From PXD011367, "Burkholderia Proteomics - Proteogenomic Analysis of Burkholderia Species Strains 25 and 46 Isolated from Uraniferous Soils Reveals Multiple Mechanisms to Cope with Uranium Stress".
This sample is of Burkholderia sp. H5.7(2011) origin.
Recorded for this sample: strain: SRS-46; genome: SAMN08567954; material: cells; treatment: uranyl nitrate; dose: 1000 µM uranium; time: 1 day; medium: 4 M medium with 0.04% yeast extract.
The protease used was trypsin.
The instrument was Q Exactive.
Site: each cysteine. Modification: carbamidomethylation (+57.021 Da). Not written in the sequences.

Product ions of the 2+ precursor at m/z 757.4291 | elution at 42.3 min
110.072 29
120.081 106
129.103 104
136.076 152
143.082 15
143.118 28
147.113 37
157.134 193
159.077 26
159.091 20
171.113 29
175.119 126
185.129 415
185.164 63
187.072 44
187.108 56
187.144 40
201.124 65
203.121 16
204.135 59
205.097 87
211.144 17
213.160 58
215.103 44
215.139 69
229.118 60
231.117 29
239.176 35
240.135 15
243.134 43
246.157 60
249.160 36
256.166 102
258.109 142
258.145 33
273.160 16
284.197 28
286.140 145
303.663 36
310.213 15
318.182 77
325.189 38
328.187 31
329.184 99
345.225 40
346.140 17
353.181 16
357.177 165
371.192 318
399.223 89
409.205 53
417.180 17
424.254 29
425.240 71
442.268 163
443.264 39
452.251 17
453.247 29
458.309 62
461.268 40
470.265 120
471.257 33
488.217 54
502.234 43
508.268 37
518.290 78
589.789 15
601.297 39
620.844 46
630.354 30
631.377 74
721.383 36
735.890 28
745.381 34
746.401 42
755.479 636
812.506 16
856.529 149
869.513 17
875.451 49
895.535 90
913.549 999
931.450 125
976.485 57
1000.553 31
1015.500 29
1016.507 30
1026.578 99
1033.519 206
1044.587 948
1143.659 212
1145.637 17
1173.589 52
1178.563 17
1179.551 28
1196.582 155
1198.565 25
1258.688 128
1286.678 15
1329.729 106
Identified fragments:
ion	m/z
y1	175.12
y2	246.16
y3	345.23
y4	458.31
y7	755.48
y8	856.53
y9	913.55
y10	1044.59
y11	1143.66
y12	1258.69
y13	1329.73
b2	185.13
b3	256.17
b4	371.19
b5	470.27
b6	601.30
y9-H2O	895.54
y10-H2O	1026.58
y12-H2O^2	620.84
b4-H2O	353.18
b5-H2O	452.25
a2	157.13
a5	442.27
int AA	143.08
int VA-CO	143.12
int GT	159.08
int VA	171.11
int VL-CO	185.16
int AD	187.07
int DV-CO	187.11
int TV	201.12
int VM-CO	203.12
int VL	213.16
int DV	215.10
int VM	231.12
int AAD	258.11
int LVA	284.20
int ADV	286.14
int AADV	357.18
int TPTV	399.22
int ADVM	417.18
ID: LAADVMGTPTVLVAR (99%)
Formula: C66H116N18O20S
Backbone bonds with an ion: 11 of 14
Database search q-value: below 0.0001